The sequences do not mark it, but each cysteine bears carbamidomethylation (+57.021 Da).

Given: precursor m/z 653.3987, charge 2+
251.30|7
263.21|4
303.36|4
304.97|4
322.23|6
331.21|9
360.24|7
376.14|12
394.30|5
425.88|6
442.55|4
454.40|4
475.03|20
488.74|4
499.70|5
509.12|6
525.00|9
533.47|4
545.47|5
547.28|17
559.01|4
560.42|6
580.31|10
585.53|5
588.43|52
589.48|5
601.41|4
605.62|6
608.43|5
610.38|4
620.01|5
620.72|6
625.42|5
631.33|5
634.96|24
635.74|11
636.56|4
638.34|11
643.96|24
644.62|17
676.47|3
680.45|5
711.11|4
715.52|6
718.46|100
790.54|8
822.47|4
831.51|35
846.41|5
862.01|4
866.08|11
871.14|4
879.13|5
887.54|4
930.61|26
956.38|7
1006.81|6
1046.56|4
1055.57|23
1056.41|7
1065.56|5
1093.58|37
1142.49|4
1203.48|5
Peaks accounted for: none
Ranked matches: unknown
Neutral mass: 1304.783 Da

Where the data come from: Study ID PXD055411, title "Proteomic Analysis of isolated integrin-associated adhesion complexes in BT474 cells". The specimen is from Homo sapiens. Sample details: strain: BT474; material: isolated integrin-associated adhesion complexes. The peptides were measured on LTQ FT. Fragment m/z values are accurate only to about 0.5.